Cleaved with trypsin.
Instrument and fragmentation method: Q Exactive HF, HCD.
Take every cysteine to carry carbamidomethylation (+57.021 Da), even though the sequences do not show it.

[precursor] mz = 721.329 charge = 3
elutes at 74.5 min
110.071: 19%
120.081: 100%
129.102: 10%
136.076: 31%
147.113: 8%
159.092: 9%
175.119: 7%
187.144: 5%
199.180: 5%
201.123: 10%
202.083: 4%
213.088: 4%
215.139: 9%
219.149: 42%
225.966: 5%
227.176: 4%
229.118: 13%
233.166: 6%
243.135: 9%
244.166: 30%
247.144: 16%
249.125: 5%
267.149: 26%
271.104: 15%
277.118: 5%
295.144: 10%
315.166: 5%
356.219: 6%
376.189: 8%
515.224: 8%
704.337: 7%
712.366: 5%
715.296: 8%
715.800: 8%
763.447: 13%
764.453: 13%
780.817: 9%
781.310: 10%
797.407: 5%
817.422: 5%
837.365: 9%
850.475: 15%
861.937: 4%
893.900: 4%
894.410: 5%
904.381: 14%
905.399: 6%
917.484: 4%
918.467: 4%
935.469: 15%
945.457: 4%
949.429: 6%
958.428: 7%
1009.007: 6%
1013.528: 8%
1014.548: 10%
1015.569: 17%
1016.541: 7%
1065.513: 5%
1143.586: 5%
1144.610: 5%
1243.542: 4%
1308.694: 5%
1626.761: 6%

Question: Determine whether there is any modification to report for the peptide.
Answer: No reportable modification.

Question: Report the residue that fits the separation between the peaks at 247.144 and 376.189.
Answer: They sit 129.045 apart, and that matches glutamate (E) (residue mass 129.043).

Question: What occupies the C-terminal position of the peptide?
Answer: That is aspartate (D).

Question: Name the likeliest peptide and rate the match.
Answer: FVELLMWSDHPEYPFHD - very strong

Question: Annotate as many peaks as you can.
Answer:
271.104 → y2
515.224 → y4
904.381 → y7
715.296 → y11(2+)
780.817 → y12(2+)
837.365 → y13(2+)
893.900 → y14(2+)
958.428 → y15(2+)
247.144 → b2
376.189 → b3
949.429 → y15-18(2+)
219.149 → a2
199.180 → int. LL-28
201.123 → int. VE-28
215.139 → int. EL-28
227.176 → int. LL
229.118 → int. VE
243.135 → int. EL
356.219 → int. ELL
110.071 → imm(H)
120.081 → imm(F)
136.076 → imm(Y)
159.092 → imm(W)
715.800 → y11(2+) 13C